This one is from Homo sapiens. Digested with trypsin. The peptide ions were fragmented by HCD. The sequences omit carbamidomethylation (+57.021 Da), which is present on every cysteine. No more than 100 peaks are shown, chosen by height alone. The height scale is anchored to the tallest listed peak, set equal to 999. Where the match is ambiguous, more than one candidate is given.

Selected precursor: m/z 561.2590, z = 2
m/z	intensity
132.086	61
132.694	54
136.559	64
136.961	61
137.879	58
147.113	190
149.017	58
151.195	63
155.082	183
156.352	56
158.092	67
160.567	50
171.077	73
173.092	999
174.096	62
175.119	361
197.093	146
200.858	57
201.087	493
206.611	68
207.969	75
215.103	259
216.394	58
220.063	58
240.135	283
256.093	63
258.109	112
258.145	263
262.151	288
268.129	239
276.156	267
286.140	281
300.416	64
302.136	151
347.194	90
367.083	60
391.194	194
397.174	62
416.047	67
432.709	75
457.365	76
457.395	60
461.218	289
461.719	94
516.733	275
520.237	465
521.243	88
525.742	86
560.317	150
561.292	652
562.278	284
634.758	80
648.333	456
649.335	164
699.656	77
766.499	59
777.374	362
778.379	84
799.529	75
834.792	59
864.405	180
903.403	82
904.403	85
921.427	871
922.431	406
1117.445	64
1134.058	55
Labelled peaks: y(1)-17 (158.092); a(2) (173.092); a(2) M+1 (174.096); y(1) (175.119); b(2) (201.087); int EK-18 (240.135); b(3) (258.109); int EK (258.145); y(2) (262.151); y(3) (391.194); y(7)^2 (432.709); y(8)^2 (461.218); y(8)^2 M+1 (461.719); y(9)-18^2 (516.733); y(4) (520.237); y(4) M+1 (521.243); y(9)^2 (525.742); y(5) (648.333); y(5) M+1 (649.335); y(6) (777.374); y(6) M+1 (778.379); y(7) (864.405); y(8)-17 (904.403); y(8) (921.427); y(8) M+1 (922.431)
Putative peptide: AEGSEKEESR (very strong, 99%)
Modified residues: none
Chemical formula: C43H72N14O21
Protein: Leucine-rich repeat-containing protein 47 (LRRC47, Q8N1G4)
Protein's organism: Homo sapiens
Residues whose order the peaks leave open: none